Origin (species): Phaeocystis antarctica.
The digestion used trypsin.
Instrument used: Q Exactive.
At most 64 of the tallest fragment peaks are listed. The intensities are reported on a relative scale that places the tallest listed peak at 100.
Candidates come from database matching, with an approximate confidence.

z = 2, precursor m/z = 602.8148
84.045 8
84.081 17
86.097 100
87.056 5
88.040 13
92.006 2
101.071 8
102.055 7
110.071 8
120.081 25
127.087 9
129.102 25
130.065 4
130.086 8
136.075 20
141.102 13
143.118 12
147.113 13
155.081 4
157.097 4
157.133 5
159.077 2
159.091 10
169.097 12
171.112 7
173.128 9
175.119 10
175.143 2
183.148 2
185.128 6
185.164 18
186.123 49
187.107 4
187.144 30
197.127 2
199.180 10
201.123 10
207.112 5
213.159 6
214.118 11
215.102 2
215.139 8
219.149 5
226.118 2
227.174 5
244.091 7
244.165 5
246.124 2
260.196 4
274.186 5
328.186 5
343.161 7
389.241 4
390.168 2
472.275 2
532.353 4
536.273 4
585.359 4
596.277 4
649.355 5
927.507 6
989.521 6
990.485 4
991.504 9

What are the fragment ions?
84.045: immonium E-18
84.081: immonium K-17
86.097: immonium L/I
87.056: a1
88.040: immonium D
101.071: immonium Q
102.055: immonium E
129.102: y1-18
130.086: y1-17
147.113: y1
186.123: a2
214.118: b2
260.196: y2
343.161: internal VDQ
389.241: y3
390.168: internal LM[Oxidation]E
472.275: y4-64
536.273: y4
585.359: y5-64
649.355: y5
927.507: y8-64
991.504: y8

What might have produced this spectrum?
NVDQVLM[Oxidation]ELK, 0.99

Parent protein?
Clathrin/coatomer adaptor adaptin-like N-terminal domain-containing protein (PANT1444_LOCUS19258, A0A7S0NE38), residues 384 to 393.

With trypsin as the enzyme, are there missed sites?
None were missed.

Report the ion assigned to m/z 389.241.
Peak at m/z 389.241, assigned y3: the last 3 residues (ELK), charge 1+.

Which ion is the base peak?
m/z 86.097 is identified as immonium L/I, representing the immonium ion of leucine or isoleucine.